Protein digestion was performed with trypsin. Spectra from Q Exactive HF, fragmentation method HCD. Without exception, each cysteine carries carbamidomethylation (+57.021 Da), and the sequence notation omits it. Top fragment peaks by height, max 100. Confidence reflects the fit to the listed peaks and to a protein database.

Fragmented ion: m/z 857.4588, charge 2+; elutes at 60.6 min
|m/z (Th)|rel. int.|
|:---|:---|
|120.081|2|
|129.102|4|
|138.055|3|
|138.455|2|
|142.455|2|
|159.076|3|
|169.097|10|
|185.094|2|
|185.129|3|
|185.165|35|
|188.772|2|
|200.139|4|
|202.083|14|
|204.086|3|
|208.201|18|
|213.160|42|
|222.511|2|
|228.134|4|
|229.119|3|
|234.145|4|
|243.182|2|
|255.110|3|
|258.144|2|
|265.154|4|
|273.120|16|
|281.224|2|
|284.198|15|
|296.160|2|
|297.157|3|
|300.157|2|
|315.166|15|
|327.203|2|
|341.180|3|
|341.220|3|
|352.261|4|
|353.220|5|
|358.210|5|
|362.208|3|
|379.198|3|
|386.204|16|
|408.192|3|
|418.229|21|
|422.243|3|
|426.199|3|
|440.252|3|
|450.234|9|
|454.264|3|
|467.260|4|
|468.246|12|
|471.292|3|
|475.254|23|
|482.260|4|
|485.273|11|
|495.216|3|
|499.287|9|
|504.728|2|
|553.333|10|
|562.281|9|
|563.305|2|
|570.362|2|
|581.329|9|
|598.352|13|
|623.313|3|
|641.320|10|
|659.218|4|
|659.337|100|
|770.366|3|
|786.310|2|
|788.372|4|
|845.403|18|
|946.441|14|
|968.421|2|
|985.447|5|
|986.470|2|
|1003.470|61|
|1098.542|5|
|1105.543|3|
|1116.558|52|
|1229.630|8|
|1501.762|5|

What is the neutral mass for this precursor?
Evaluating 2 × (m/z − 1.00728) gives 1712.903 Da.

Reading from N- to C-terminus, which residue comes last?
K, lysine.

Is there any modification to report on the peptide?
Nope.

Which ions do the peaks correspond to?
129.102 is y1-H2O | 159.076 is int(AS) | 185.094 is int(PS) | 185.129 is int(LA) | 185.165 is a2 | 200.139 is int(NI-CO) | 202.083 is int(SN) | 213.160 is b2 | 228.134 is int(NI) | 234.145 is y2 | 255.110 is int(ASN-H2O) | 273.120 is int(ASN) | 284.198 is b3 | 297.157 is int(SNI-H2O) | 315.166 is int(SNI) | 341.220 is int(NIL) | 353.220 is b4-H2O | 386.204 is int(LASN) | 418.229 is y4 | 426.199 is int(PSGPS) | 467.260 is b5-H2O | 468.246 is b5-NH3 | 475.254 is y5 | 485.273 is b5 | 562.281 is y6 | 570.362 is a6 | 581.329 is b6-NH3 | 598.352 is b6 | 641.320 is y7-H2O | 659.337 is y7 | 770.366 is y8-H2O | 788.372 is y8 | 845.403 is y9 | 946.441 is y10 | 985.447 is y11-H2O | 1003.470 is y11 | 1098.542 is y12-H2O | 1116.558 is y12 | 1229.630 is y13 | 1501.762 is y16

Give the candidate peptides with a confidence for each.
* VLASNILGTGEPSGPSSK (99%)

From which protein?
Contactin 2 (CNTN2, A0ABI7YL48), residues 771 to 788.

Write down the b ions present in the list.
b2, b3, b5 and b6.

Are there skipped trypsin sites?
Missed cleavages: none.